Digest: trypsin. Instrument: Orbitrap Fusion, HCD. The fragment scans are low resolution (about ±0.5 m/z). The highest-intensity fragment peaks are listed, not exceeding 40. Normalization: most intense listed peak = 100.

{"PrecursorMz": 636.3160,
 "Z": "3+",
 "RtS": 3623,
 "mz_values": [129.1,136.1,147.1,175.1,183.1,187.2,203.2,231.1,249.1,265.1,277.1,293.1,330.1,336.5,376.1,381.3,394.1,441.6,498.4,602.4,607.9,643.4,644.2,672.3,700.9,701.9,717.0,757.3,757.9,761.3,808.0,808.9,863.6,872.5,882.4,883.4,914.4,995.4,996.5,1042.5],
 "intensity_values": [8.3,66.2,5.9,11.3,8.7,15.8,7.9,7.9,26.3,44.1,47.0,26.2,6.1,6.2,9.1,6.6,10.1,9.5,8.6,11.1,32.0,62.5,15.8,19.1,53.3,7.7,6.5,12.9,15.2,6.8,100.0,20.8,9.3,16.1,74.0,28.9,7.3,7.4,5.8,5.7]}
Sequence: YETIDAPQIDDLMARR (confident)
Formula: C81H131N23O28S; Theoretical neutral mass: 1905.9255 Da; Explained intensity: 56%; Backbone bonds with an ion: 8 of 15; Precursor neutral mass: 1905.926 Da; Stretches of unproven order: P7-D10, D11-R15
Interpreted peaks: 136.1 [Y immonium] | 147.1 [b2++] | 175.1 [y1] | 265.1 [a2] | 293.1 [b2] | 376.1 [b3-H2O] | 381.3 [y6++] | 394.1 [b3] | 607.9 [y10++] | 643.4 [y11++] | 700.9 [y12++] | 757.3 [y13++] | 761.3 [y6] | 808.0 [y14++] | 863.6 [y15-H2O++] | 872.5 [y15++]